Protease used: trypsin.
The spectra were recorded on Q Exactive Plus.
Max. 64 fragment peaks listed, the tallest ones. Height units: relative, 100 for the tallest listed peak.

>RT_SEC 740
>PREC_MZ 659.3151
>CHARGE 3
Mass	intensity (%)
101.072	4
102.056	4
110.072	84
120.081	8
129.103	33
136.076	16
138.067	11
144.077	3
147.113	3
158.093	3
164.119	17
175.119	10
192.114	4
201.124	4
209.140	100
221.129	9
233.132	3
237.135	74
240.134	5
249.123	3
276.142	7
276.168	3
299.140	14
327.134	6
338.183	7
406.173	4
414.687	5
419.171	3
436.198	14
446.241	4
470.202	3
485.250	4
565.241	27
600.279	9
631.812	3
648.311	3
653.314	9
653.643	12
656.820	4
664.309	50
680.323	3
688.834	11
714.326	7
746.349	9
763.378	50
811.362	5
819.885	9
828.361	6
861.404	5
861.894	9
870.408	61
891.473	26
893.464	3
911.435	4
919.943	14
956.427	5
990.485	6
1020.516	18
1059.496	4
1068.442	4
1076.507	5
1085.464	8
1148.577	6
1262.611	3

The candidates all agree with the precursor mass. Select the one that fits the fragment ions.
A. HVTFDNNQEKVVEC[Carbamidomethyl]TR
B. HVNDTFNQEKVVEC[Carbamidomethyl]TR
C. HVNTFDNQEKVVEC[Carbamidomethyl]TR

Which one? A, HVTFDNNQEKVVEC[Carbamidomethyl]TR.

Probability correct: 99%
Matched peaks:
175.12,y1
276.17,y2
436.20,y3
565.24,y4
664.31,y5
763.38,y6
891.47,y7
446.24,y7++
1020.52,y8
1148.58,y9
1262.61,y10
631.81,y10++
688.83,y11++
746.35,y12++
819.89,y13++
870.41,y14++
919.94,y15++
237.14,b2
338.18,b3
485.25,b4
600.28,b5
714.33,b6
828.36,b7
414.69,b7++
956.43,b8
1085.46,b9
656.82,b11++
158.09,y1-NH3
419.17,y3-NH3
680.32,y11-NH3++
811.36,y13-NH3++
861.40,y14-H2O++
861.89,y14-NH3++
911.44,y15-NH3++
406.17,b7-NH3++
470.20,b8-NH3++
1068.44,b9-NH3
648.31,b11-NH3++
209.14,a2
653.31,precursor-H2O+++
653.64,precursor-NH3+++
201.12,VT internal
221.13,TF-CO internal
249.12,TF internal
101.07,Imm-Q
102.06,Imm-E
110.07,Imm-H
120.08,Imm-F